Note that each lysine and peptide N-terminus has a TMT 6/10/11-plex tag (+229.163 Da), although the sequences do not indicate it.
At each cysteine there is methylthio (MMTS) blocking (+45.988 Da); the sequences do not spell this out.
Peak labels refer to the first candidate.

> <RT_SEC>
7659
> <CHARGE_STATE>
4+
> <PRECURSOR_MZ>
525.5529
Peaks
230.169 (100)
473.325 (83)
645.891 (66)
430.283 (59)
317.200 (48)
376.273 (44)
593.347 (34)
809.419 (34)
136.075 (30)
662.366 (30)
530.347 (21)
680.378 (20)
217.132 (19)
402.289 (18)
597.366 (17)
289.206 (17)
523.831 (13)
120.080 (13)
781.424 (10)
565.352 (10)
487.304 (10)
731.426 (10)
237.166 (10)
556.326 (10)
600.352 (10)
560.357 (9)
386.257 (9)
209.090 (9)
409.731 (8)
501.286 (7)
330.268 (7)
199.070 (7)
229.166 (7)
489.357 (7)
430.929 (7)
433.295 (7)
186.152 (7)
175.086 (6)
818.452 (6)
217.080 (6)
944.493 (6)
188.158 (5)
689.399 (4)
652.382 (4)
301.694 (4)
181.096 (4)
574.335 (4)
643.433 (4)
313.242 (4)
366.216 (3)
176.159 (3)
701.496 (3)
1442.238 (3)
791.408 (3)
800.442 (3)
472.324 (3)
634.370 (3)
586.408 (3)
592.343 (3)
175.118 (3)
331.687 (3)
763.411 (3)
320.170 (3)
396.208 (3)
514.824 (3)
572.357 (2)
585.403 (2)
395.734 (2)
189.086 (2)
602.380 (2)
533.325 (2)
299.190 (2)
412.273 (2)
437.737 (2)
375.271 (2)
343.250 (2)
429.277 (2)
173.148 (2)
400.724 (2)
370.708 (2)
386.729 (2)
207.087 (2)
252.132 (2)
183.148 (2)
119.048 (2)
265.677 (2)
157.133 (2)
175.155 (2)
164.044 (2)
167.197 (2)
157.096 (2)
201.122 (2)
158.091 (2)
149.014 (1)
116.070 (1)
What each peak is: imm F (120.080) | imm Y (136.075) | int(SE-CO) (189.086) | int(SE-H2O) (199.070) | int(SE) (217.080) | cleaved tag (230.169) | y2++ (237.166) | a1+ (289.206) | b1+ (317.200) | y1+ (376.273) | a2+ (402.289) | b2-H2O+ (412.273) | b2+ (430.283) | y7+++ (430.929) | y2+ (473.325) | int(KE) (487.304) | y5-H2O++ (514.824) | y5++ (523.831) | int(KES-H2O) (556.326) | y3+ (560.357) | a3+ (565.352) | int(KES) (574.335) | b3+ (593.347) | y6++ (597.366) | int(PFK) (602.380) | int(FKE) (634.370) | y7++ (645.891) | a4+ (652.382) | b4-H2O+ (662.366) | b4+ (680.378) | y4+ (689.399) | int(EPFK) (731.426) | a5+ (781.424) | b5-H2O+ (791.408) | b5+ (809.419) | int(PFKES) (818.452)
Proposed peptide: SLYSEPFKESPK (prob. 99%)
Mods: only the fixed ones
Molecular formula: C89[13C]12H158N17[15N]3O27
Theoretical neutral mass: 2098.1919 Da
Intensity explained: 76%
Backbone bonds with an ion: 11 of 11
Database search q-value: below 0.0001
Protein match: Microtubule-associated protein 6 (Map6, Q63560)
Species: Rattus norvegicus
Residues whose order the peaks leave open: none

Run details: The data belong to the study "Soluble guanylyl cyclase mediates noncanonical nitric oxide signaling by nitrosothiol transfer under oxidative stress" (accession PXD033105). The study's record names Mus musculus and Rattus norvegicus. For digestion, trypsin was used. Measurements were performed with Q Exactive HF as the instrument.